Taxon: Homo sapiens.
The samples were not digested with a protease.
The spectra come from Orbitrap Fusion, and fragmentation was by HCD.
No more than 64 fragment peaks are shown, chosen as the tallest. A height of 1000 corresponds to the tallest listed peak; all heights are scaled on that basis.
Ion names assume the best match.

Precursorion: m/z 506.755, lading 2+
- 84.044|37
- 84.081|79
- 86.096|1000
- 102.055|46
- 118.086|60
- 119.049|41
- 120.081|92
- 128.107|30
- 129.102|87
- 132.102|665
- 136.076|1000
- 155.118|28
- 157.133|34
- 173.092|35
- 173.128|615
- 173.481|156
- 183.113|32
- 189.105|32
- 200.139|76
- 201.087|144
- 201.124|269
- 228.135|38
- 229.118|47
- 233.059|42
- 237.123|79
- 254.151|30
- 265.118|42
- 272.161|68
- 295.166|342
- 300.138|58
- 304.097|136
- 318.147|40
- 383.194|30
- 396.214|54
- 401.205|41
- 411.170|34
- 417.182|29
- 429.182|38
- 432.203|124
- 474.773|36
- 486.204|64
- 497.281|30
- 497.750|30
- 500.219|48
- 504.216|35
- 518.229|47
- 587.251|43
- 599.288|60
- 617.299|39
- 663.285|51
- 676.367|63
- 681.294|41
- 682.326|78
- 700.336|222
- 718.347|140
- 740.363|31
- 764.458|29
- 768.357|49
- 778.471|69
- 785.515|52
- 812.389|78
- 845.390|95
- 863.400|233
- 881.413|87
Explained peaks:
- y1, 132.102
- y2, 295.166
- y3, 396.214
- y7, 812.389
- b2, 201.124
- b3, 272.161
- b4, 401.205
- b5, 504.216
- b6, 617.299
- b7, 718.347
- b8, 881.413
- b2-H2O, 183.113
- b3-H2O, 254.151
- b4-H2O, 383.194
- b5-H2O, 486.204
- b6-H2O, 599.288
- b7-H2O, 700.336
- b8-H2O, 863.400
- a2, 173.128
- precursor-H2O^2, 497.750
- int. AE-CO, 173.092
- int. AE, 201.087
- int. EC, 233.059
- int. TY-CO, 237.123
- int. TY, 265.118
- int. CLT-H2O, 300.138
- int. AEC, 304.097
- int. CLT, 318.147
- int. IAEC, 417.182
- Imm-E-H2O, 84.044
- Imm-L/I, 86.096
- Imm-E, 102.055
- Imm-Y, 136.076
Best hit: SIAECLTYL
Confidence in the match: 0.99
Chemical formula: C45H73N9O15S
Monoisotopic mass: 1011.4947 Da
Share of listed intensity explained: 77%
Bond coverage: 7 of 8